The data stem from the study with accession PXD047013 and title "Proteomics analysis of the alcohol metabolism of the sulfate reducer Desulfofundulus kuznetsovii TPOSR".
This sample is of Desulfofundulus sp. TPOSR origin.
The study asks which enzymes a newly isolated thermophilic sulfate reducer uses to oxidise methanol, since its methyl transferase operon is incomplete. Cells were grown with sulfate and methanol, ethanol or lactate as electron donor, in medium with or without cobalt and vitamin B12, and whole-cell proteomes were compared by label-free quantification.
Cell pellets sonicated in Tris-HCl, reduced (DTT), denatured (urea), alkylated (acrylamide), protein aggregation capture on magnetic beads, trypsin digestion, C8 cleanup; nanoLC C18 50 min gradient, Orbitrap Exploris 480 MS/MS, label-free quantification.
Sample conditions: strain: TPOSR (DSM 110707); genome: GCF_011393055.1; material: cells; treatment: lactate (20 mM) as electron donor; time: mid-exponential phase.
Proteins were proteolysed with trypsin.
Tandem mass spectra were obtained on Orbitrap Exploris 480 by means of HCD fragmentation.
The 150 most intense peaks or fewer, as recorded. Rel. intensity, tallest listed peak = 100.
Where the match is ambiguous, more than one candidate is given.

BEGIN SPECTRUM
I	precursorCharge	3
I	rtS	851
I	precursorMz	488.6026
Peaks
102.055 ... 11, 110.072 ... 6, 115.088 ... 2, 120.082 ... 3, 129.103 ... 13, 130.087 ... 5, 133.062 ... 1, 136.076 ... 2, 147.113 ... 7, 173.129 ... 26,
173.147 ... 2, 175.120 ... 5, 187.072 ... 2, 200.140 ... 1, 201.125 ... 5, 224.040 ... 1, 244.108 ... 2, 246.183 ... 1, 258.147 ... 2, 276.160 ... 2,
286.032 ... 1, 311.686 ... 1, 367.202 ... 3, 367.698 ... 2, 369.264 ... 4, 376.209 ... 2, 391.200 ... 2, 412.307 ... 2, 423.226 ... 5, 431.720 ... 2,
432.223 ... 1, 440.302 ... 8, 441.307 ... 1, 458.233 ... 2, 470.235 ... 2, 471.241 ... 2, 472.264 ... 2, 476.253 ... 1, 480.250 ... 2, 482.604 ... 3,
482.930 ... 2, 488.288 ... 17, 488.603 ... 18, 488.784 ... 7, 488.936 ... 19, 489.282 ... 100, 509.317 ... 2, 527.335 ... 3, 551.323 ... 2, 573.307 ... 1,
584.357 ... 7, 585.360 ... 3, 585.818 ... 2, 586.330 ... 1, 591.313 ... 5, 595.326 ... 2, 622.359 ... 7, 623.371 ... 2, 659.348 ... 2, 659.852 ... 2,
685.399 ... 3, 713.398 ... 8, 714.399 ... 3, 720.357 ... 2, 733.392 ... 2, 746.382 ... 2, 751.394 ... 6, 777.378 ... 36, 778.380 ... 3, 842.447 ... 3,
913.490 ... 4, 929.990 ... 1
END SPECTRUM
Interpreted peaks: y1 147.113, y2 276.160, y3 423.226, y4 551.323, y5 622.359, y5++ 311.686, y6 751.394, y6++ 376.209, b3 369.264, b4 440.302, b5 527.335, b6 584.357, b7 713.398, b8 842.447, b9 913.490, b12++ 659.348, y1-H2O 129.103, y1-NH3 130.087, y2-H2O 258.147, y6-H2O 733.392, y6-H2O++ 367.202, y6-NH3++ 367.698, y7-H2O++ 431.720, b5-H2O 509.317, b11-H2O++ 585.818, a4 412.307, p-H2O+++ 482.604, p-NH3+++ 482.930, p+++ 488.603, int. EAKF 476.253, immonium E 102.055, immonium F 120.082, y7-H2O++ 13C 432.223, b4 13C 441.307, p+++ 13C 488.936, b6 13C 585.360, b12++ 13C 659.852, b7 13C 714.399
Peptide call: RVLASGEEAKFEK
Estimated confidence: 0.99
Share of listed intensity explained: 41%
Bonds covered: 10 of 12
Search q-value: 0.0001
Protein match: DUF3883 domain-containing protein (GFC01_12355, A0A6N7ISX4)
Protein positions: 530-542
Order not fixed by the main ion series: R1-L3